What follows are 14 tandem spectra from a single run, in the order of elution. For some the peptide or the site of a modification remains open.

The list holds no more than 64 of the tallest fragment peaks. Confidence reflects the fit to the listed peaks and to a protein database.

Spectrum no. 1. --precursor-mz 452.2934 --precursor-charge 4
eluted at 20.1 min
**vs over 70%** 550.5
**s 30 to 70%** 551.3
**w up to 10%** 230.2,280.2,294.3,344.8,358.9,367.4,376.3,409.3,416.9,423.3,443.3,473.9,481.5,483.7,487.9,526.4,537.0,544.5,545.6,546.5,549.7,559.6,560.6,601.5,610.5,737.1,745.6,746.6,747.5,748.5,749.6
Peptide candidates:
- (tmt)-K(tmt)EEEVK(tmt)K(tmt) | very likely
PTMs: a TMT 6/10/11-plex tag on the N-terminus, a TMT 6/10/11-plex tag on K1, a TMT 6/10/11-plex tag on K6 and a TMT 6/10/11-plex tag on K7
Calculated monoisotopic mass: 1805.1434 Da
Share of listed intensity explained: 11%
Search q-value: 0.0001
Organism: Homo sapiens
Labelled peaks: 416.9 = y3^2, 423.3 = b3^2, 481.5 = y4^2, 487.9 = b4^2, 545.6 = y5^2, 610.5 = y6^2

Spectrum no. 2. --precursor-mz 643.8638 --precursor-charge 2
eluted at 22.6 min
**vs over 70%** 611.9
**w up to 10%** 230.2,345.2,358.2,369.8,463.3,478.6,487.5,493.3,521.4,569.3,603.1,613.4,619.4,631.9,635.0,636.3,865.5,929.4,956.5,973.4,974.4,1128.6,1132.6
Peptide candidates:
- (tmt)-QYM(ox)GVSK(tmt) | very likely
PTMs: a TMT 6/10/11-plex tag on the N-terminus, oxidation on M3 and a TMT 6/10/11-plex tag on K7
Calculated monoisotopic mass: 1285.7106 Da
Share of listed intensity explained: 7%
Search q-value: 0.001
Organism: Homo sapiens
Labelled peaks: 463.3 = y2, 493.3 = a2, 635.0 = prec-H2O^2, 929.4 = y6

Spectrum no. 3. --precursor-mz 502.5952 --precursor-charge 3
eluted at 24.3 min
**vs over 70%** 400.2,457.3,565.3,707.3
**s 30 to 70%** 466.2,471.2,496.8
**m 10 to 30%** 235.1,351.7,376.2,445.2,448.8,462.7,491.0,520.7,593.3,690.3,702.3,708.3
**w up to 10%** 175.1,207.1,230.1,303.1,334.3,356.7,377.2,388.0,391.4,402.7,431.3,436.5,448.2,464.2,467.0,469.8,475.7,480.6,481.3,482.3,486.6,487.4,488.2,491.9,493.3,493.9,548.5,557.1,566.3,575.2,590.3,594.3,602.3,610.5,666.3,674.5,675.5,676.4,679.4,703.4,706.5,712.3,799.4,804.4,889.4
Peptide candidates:
- (tmt)-FSENPHVYQR | near certain
PTMs: a TMT 6/10/11-plex tag on the N-terminus
Calculated monoisotopic mass: 1504.7626 Da
Share of listed intensity explained: 67%
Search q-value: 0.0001
Organism: Homo sapiens
Labelled peaks: 175.1 = y1, 235.1 = y5^3, 303.1 = y2, 351.7 = y5^2, 400.2 = y6^2, 402.7 = b5^2, 457.3 = y7^2, 462.7 = b6-NH3^2 or b6-H2O^2, 464.2 = b2, 466.2 = y3, 467.0 = y3 13C, 471.2 = b6^2, 496.8 = prec-H2O^3, 520.7 = b7^2, 575.2 = b3-H2O, 593.3 = b3, 594.3 = b3 13C, 602.3 = b8^2, 666.3 = b9^2, 690.3 = b4-NH3, 702.3 = y5, 703.4 = y5 13C, 707.3 = b4, 708.3 = b4 13C, 799.4 = y6, 804.4 = b5

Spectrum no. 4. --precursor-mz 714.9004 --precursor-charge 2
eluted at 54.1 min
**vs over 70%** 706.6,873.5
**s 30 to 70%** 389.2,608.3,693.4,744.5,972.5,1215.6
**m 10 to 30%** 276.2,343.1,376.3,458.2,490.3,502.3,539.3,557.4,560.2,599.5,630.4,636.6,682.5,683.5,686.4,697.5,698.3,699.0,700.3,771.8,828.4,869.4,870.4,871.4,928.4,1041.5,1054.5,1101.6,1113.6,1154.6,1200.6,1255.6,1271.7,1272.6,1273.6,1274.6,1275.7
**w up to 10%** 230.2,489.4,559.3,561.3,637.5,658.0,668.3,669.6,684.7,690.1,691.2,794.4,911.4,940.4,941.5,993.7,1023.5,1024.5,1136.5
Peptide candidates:
- (tmt)-STC(cam)NTFLK(tmt) | very likely
PTMs: a TMT 6/10/11-plex tag on the N-terminus, carbamidomethylation on C3 and a TMT 6/10/11-plex tag on K8
Calculated monoisotopic mass: 1427.7848 Da
Share of listed intensity explained: 5%
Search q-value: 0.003
Labelled peaks: 376.3 = y1, 489.4 = y2, 560.2 = b3-H2O, 636.6 = y3, 940.4 = b6

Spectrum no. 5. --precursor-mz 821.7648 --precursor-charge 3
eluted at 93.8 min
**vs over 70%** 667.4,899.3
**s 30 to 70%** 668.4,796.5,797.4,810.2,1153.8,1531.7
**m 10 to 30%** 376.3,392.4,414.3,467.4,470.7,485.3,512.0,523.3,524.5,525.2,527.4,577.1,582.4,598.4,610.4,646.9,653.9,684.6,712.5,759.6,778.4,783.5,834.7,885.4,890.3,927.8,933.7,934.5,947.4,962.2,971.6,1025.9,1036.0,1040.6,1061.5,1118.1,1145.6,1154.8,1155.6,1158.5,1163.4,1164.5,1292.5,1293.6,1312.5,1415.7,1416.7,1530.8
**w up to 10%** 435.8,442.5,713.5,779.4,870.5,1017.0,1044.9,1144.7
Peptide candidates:
- (tmt)-IAALNASSTIEDDHEGSFK(tmt) | near certain
PTMs: a TMT 6/10/11-plex tag on the N-terminus and a TMT 6/10/11-plex tag on K19
Calculated monoisotopic mass: 2462.2695 Da
Share of listed intensity explained: 51%
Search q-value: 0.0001
Organism: Homo sapiens
Labelled peaks: 376.3 = y1, 414.3 = b2, 467.4 = y6^2 or b3-H2O, 485.3 = b3, 523.3 = y2, 582.4 = y8^2, 598.4 = b4, 610.4 = y3, 646.9 = y9^2, 667.4 = y4, 668.4 = y4 13C, 712.5 = b5, 778.4 = y5-H2O, 783.5 = b6, 796.5 = y5, 834.7 = b14^2, 870.5 = b7, 899.3 = b15^2, 927.8 = b16^2, 933.7 = y15^2 or y6, 962.2 = b17-H2O^2, 1040.6 = b9-H2O, 1061.5 = y18^2, 1292.5 = y9, 1415.7 = b12, 1530.8 = b13

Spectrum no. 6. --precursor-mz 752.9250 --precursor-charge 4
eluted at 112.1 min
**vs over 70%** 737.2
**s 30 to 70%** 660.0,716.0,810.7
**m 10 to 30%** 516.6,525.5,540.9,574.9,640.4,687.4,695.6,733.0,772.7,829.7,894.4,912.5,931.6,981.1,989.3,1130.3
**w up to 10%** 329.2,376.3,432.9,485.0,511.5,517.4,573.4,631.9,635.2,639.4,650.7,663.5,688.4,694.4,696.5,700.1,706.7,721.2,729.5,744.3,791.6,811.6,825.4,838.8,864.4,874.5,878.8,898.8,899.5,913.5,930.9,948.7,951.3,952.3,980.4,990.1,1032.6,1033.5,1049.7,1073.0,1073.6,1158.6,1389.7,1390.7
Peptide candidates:
- (tmt)-VPVNWSHVNK(tmt)PPYPALGGNM(ox)K(tmt) | near certain
PTMs: a TMT 6/10/11-plex tag on the N-terminus, a TMT 6/10/11-plex tag on K10, oxidation on M20 and a TMT 6/10/11-plex tag on K21
Calculated monoisotopic mass: 3007.6675 Da
Share of listed intensity explained: 51%
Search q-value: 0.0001
Organism: Homo sapiens
Labelled peaks: 329.2 = b1, 376.3 = y1, 432.9 = y6^2, 525.5 = b3 or b7^2, 540.9 = b10^3, 574.9 = b8^2, 631.9 = b9^2, 639.4 = b4, 660.0 = b13^3, 694.4 = y4, 695.6 = y11^2, 700.1 = y15^3, 716.0 = b15^3, 772.7 = b17^3, 791.6 = b18^3, 810.7 = b10^2, 825.4 = b5, 829.7 = b19^3, 864.4 = y6, 894.4 = b6-H2O or y20^3, 912.5 = b6, 913.5 = b6 13C, 930.9 = y13^2, 989.3 = b13^2, 1032.6 = y8, 1049.7 = b7, 1073.6 = b15^2, 1389.7 = y11, 1390.7 = y11 13C

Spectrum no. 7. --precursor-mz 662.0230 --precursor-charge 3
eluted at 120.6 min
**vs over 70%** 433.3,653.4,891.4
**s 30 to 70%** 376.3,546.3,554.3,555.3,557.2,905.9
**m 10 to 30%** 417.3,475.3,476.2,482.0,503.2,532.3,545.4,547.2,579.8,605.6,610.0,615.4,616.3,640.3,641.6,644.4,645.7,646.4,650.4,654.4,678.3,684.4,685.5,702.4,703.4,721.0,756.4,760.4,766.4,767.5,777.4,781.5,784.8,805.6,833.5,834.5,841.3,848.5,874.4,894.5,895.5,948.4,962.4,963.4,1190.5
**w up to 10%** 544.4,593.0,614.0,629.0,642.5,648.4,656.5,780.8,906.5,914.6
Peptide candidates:
- (tmt)-SNLASMEQQIVHLER | near certain
PTMs: a TMT 6/10/11-plex tag on the N-terminus
Calculated monoisotopic mass: 1983.0410 Da
Share of listed intensity explained: 34%
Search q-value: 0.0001
Organism: Homo sapiens
Labelled peaks: 417.3 = y3, 482.0 = b7^2, 544.4 = b3, 554.3 = y4, 610.0 = b9^2, 615.4 = b4, 616.3 = b4 13C, 653.4 = y5, 654.4 = y5 13C, 684.4 = b5-H2O, 702.4 = b5, 703.4 = b5 13C, 721.0 = y12^2, 766.4 = y6, 777.4 = y13^2, 833.5 = b6, 894.5 = y7, 905.9 = b14^2, 962.4 = b7

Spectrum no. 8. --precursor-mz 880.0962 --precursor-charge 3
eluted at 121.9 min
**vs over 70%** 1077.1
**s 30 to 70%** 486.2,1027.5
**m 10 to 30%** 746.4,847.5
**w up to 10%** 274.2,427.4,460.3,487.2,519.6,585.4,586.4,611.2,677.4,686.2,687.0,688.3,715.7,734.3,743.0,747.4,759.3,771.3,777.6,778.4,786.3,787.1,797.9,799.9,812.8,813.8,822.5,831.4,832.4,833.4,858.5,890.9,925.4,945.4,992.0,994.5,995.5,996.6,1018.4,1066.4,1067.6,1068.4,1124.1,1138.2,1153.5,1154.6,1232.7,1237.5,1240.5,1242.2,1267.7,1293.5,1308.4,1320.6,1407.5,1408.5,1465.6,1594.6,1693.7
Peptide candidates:
- (tmt)-GSSDAVSPDTFTAEVSSDAVPDVR | near certain
PTMs: a TMT 6/10/11-plex tag on the N-terminus
Calculated monoisotopic mass: 2637.2609 Da
Share of listed intensity explained: 66%
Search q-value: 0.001
Organism: Homo sapiens
Labelled peaks: 274.2 = y2, 486.2 = y4, 487.2 = y4 13C, 585.4 = y5, 586.4 = y5 13C, 746.4 = b6, 747.4 = b6 13C, 771.3 = y7, 833.4 = b7, 847.5 = b15^2, 858.5 = y8, 890.9 = b16^2, 925.4 = b17-H2O^2, 945.4 = y9, 992.0 = b18^2, 1018.4 = b19-H2O^2, 1027.5 = b19^2 or b9-H2O, 1077.1 = b20^2, 1232.7 = b23^2, 1293.5 = b11, 1465.6 = b13, 1594.6 = b14, 1693.7 = b15

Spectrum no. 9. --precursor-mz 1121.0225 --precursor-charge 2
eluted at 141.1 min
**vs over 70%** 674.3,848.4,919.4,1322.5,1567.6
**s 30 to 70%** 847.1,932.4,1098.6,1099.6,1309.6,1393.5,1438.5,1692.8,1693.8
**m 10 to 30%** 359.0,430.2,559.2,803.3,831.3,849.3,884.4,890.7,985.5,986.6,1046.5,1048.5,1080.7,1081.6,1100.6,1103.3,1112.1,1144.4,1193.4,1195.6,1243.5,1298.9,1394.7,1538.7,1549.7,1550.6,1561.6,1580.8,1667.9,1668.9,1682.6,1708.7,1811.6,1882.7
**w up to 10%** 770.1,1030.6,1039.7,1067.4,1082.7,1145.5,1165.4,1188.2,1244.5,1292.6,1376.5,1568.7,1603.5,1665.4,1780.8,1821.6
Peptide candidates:
- (tmt)-EAEDEENFEAPAFLNMR | near certain
PTMs: a TMT 6/10/11-plex tag on the N-terminus
Calculated monoisotopic mass: 2240.0259 Da
Share of listed intensity explained: 63%
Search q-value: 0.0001
Organism: Homo sapiens
Labelled peaks: 359.0 = b1, 430.2 = b2, 559.2 = b3, 674.3 = b4, 803.3 = b5, 831.3 = y7-NH3, 848.4 = y7, 849.3 = y7 13C, 919.4 = y8, 932.4 = b6, 1046.5 = b7, 1048.5 = y9, 1112.1 = prec-H2O^2, 1165.4 = a8, 1193.4 = b8, 1195.6 = y10, 1292.6 = y11-NH3, 1309.6 = y11, 1322.5 = b9, 1376.5 = b10-NH3, 1393.5 = b10, 1394.7 = b10 13C, 1438.5 = y12, 1549.7 = y13-H2O, 1561.6 = b12, 1567.6 = y13, 1568.7 = y13 13C, 1682.6 = y14, 1708.7 = b13, 1811.6 = y15, 1821.6 = b14, 1882.7 = y16

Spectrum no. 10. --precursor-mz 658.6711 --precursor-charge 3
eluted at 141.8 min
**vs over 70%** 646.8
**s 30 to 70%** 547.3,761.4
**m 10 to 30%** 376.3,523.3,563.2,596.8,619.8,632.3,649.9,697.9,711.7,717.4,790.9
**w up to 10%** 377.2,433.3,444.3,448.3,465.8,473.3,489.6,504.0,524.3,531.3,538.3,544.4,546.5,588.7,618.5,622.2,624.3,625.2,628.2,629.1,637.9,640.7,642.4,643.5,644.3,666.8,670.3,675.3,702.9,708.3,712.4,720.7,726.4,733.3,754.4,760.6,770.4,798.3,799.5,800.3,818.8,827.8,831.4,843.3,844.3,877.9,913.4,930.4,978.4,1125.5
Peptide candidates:
- (tmt)-LTPEEMMDSSTFK(tmt) | near certain
PTMs: a TMT 6/10/11-plex tag on the N-terminus and a TMT 6/10/11-plex tag on K13
Calculated monoisotopic mass: 1972.9891 Da
Share of listed intensity explained: 27%
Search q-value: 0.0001
Organism: Homo sapiens
Labelled peaks: 376.3 = y1, 377.2 = y1 13C, 465.8 = b6^2, 523.3 = y2, 524.3 = y2 13C, 531.3 = b7^2, 624.3 = y3, 625.2 = y3 13C, 632.3 = b9^2, 666.8 = b10-H2O^2, 670.3 = b4, 708.3 = y10-H2O^2, 717.4 = y10^2 or b11-H2O^2, 726.4 = b11^2, 790.9 = b12-H2O^2, 799.5 = b5, 913.4 = y6, 930.4 = b6

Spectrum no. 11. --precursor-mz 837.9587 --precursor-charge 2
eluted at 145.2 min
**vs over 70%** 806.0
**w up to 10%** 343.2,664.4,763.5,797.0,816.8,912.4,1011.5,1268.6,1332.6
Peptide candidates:
- (tmt)-LSAYVSYGGLLM(ox)R | very likely
PTMs: a TMT 6/10/11-plex tag on the N-terminus and oxidation on M12
Calculated monoisotopic mass: 1673.9014 Da
Share of listed intensity explained: 8%
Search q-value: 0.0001
Organism: Homo sapiens
Labelled peaks: 343.2 = b1, 664.4 = b4, 763.5 = b5, 912.4 = y8, 1011.5 = y9, 1332.6 = y12

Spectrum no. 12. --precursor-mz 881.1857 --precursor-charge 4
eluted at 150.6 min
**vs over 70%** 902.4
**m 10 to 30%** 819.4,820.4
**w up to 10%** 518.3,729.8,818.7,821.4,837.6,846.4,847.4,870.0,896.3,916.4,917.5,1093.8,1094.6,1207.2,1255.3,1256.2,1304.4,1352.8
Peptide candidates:
- (tmt)-NQM(ox)AEPPPPEPPAGPSEVEQQLQAEAEHLR | toss-up
Labelled peaks: 819.4 = b5, 820.4 = b5 13C, 916.4 = b6, 917.5 = b6 13C, 1093.8 = y20^2, 1255.3 = y23^2

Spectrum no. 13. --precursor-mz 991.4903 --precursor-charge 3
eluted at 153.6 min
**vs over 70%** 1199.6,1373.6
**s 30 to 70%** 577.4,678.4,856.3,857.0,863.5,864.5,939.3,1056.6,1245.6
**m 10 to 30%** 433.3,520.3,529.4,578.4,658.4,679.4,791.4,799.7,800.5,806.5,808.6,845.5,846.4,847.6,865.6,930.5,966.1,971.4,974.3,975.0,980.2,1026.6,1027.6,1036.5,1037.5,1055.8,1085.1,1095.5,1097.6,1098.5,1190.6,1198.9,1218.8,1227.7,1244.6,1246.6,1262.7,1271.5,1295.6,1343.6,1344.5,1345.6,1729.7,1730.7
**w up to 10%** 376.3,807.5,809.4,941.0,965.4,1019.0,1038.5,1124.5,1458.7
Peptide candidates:
- (tmt)-SIVESC(cam)MSGYNGTIFAYGQTGSGK(tmt) | near certain
PTMs: a TMT 6/10/11-plex tag on the N-terminus, carbamidomethylation on C6 and a TMT 6/10/11-plex tag on K24
Calculated monoisotopic mass: 2971.4461 Da
Share of listed intensity explained: 36%
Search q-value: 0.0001
Organism: Homo sapiens
Labelled peaks: 376.3 = y1, 433.3 = y2, 520.3 = y3, 529.4 = b3, 577.4 = y4, 578.4 = y4 13C, 658.4 = b4, 678.4 = y5, 679.4 = y5 13C, 806.5 = y6, 807.5 = y6 13C, 808.6 = b13^2, 845.5 = y7-H2O, 846.4 = y7-NH3, 863.5 = y7, 864.5 = y7 13C, 974.3 = b16^2, 1026.6 = y8, 1036.5 = b7, 1055.8 = b17^2, 1097.6 = y9, 1198.9 = b20^2, 1244.6 = y10, 1343.6 = b10, 1458.7 = y12

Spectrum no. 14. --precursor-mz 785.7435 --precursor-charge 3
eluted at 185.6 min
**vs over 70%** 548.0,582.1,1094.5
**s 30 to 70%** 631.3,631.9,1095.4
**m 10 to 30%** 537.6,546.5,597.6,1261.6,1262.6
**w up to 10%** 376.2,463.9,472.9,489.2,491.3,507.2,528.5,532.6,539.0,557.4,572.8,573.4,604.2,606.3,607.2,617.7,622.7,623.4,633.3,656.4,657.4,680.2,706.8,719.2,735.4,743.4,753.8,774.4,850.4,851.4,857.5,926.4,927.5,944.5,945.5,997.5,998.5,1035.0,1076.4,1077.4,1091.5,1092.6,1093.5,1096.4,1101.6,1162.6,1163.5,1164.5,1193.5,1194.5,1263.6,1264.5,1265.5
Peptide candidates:
- (tmt)-VLDVSNSFAVPFDEDDK(tmt) | near certain
PTMs: a TMT 6/10/11-plex tag on the N-terminus and a TMT 6/10/11-plex tag on K17
Calculated monoisotopic mass: 2354.2048 Da
Share of listed intensity explained: 60%
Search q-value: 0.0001
Organism: Homo sapiens
Labelled peaks: 376.2 = y1, 491.3 = y2, 537.6 = b8-H2O^2, 546.5 = b8^2, 548.0 = y7^2, 582.1 = b9^2, 597.6 = y8^2, 606.3 = y3, 607.2 = y3 13C, 631.3 = b10^2, 656.4 = b4, 735.4 = y4, 743.4 = b5, 857.5 = b6, 926.4 = b7-H2O, 944.5 = b7, 1076.4 = y7-H2O, 1091.5 = b8, 1094.5 = y7, 1162.6 = b9, 1193.5 = y8, 1261.6 = b10

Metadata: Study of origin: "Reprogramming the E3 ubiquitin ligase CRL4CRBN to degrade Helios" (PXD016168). Biological source: Homo sapiens. Sample conditions: run type: fraction series; strain: Jurkat; material: cells; health: T-cell acute lymphoblastic leukemia cell line; time: 4 hours; tmt channels: vehicle (DMSO) x3, ALV1 1 µM, ALV2 1 µM; fraction: 6. The proteins had been digested by trypsin. Instrument = Orbitrap Fusion Lumos; fragmentation = CID. Fragment tolerance: 0.5 m/z.